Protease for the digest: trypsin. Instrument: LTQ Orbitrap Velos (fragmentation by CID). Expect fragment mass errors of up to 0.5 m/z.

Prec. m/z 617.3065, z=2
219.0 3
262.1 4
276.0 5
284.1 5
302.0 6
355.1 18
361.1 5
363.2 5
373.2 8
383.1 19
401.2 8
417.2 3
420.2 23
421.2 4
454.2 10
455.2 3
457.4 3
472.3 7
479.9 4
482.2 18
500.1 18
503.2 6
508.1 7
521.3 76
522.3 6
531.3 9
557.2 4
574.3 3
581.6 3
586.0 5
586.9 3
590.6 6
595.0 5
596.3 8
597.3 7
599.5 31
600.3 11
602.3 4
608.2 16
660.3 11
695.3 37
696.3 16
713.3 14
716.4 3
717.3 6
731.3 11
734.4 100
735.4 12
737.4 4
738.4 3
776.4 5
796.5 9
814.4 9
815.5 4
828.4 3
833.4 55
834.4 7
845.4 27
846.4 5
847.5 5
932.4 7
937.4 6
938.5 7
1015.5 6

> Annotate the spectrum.
262.1 y2, 363.2 y3, 420.2 y4, 521.3 y5, 734.4 y7, 833.4 y8, 417.2 y8(2+), 932.4 y9, 302.0 b3, 401.2 b4, 500.1 b5, 713.3 b7, 814.4 b8, 503.2 y5-H2O, 602.3 y6-H2O, 716.4 y7-H2O, 717.3 y7-NH3, 284.1 b3-H2O, 383.1 b4-H2O, 482.2 b5-H2O, 596.3 b6-H2O, 695.3 b7-H2O, 796.5 b8-H2O, 373.2 a4, 472.3 a5, 608.2 precursor-H2O(2+), 421.2 y4+i, 522.3 y5+i, 735.4 y7+i, 834.4 y8+i

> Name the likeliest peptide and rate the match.
EGDVVNVTGTSR
Posterior probability: 0.99

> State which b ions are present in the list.
b3, b4, b5, b7 and b8.